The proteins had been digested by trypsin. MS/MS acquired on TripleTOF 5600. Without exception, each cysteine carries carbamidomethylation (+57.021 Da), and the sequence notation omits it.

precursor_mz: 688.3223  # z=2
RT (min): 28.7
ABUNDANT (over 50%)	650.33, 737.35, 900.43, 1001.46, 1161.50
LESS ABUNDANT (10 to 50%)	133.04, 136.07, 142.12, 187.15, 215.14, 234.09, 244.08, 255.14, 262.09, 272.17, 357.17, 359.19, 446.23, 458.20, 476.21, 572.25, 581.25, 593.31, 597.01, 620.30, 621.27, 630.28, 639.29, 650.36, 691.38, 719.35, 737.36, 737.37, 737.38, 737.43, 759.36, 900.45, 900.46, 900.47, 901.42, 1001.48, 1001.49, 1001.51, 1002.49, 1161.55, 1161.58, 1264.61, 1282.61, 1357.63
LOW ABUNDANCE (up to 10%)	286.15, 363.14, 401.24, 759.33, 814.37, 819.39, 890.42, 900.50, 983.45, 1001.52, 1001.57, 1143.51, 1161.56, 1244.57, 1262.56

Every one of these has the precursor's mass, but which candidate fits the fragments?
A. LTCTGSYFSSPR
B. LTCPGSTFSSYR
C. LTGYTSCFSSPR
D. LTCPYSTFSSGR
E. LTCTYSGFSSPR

Answer: E

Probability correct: 0.99
Peak annotations: a2 187.15 | b2 215.14 | y2-NH3 255.14 | int. TC 262.09 | y2 272.17 | b3-H2O 357.17 | y4 446.23 | b4-H2O 458.20 | b4 476.21 | y10-H2O++ 572.25 | y10++ 581.25 | y5 593.31 | b5-H2O 621.27 | b5 639.29 | y6 650.33 | y7-H2O 719.35 | y7 737.36 | y8 900.43 | y9-H2O 983.45 | y9 1001.46 | y10 1161.50 | y11 1262.56